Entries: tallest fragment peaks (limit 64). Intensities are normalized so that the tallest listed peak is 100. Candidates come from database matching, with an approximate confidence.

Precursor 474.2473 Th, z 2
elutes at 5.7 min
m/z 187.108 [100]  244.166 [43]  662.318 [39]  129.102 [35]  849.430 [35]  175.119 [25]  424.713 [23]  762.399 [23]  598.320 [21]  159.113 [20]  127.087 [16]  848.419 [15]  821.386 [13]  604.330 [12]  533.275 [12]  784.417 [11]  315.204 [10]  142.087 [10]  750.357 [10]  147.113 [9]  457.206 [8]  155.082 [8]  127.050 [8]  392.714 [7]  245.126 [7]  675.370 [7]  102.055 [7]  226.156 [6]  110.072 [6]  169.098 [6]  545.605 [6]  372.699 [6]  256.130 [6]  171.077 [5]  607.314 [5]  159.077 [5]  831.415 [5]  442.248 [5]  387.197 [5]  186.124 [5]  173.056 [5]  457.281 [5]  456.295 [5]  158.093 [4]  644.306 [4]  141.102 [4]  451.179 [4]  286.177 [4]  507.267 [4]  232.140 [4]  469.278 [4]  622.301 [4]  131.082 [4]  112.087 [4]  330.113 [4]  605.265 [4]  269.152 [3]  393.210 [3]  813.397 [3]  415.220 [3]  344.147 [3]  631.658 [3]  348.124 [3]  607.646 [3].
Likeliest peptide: VK[Carboxymethyl]EAM[Oxidation]APK (leaning)
Ion assignments: 147.113 is y1 +K, 244.166 is y2 +P, 315.204 is y3 +A, 533.275 is y5 +AM[Oxidation], 662.318 is y6 +E, 848.419 is y7 +K[Carboxymethyl], 424.713 is y7++, 286.177 is b2 +VK[Carboxymethyl], 415.220 is b3 +E, 129.102 is y1-H2O, 226.156 is y2-H2O, 469.278 is y5-CH4SO, 598.320 is y6-CH4SO, 644.306 is y6-H2O, 784.417 is y7-CH4SO, 392.714 is y7-CH4SO++, 269.152 is b2-NH3, 442.248 is prec-CH4SO++, 330.113 is int. EAM[Oxidation]-H2O, 348.124 is int. EAM[Oxidation], 102.055 is E immonium

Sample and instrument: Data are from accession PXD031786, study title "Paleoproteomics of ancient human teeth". Source species: Homo sapiens. Metaproteomes of ancient human teeth from historic sites were characterised by shotgun proteomics to identify human and microbial proteins and their origins. Several teeth were each analysed as multiple sub-samples, using an iterative database search strategy. The sample: material: ancient tooth. The enzyme used for digestion was trypsin. The peptides were measured on Orbitrap Exploris 480.